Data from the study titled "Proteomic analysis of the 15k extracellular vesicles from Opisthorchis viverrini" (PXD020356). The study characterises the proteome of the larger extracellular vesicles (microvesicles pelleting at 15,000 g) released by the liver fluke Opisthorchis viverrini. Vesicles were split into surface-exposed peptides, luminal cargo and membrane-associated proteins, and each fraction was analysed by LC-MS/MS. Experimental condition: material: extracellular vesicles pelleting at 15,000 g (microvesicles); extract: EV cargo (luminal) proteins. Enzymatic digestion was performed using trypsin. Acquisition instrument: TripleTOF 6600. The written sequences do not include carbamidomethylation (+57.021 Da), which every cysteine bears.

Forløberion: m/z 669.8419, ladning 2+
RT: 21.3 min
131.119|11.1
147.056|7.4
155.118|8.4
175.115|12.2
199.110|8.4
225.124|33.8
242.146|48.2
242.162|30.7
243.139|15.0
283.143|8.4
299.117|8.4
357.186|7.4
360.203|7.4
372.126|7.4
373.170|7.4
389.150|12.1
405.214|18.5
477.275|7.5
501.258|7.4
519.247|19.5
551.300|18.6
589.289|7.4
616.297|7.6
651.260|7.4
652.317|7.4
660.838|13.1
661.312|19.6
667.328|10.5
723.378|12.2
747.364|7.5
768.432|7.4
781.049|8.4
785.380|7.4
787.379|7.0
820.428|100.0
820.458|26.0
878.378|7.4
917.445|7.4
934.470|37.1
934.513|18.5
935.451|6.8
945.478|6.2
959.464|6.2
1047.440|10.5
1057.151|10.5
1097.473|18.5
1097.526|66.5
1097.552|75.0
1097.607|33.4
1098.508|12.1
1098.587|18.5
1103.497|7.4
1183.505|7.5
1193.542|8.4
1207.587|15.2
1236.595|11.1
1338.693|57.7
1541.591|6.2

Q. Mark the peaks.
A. 551.300 = y_4, 723.378 = y_6 +TA, 820.428 = y_7 +P, 934.470 = y_8 +N, 1097.526 = y_9 +Y, 242.146 = b_2 +IQ, 405.214 = b_3 +Y, 519.247 = b_4 +N, 616.297 = b_5 +P, 917.445 = y_8-NH3, 1207.587 = y_10-H2O, 225.124 = b_2-NH3, 660.838 = prec-H2O^2+

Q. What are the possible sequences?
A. IQYNPTATQFR (prob. 0.99)

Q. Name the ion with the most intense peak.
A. Ion: y_7. m/z: 820.428. Corresponds to the last 7 residues (PTATQFR), charge 1+.

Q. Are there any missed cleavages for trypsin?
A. The peptide contains none.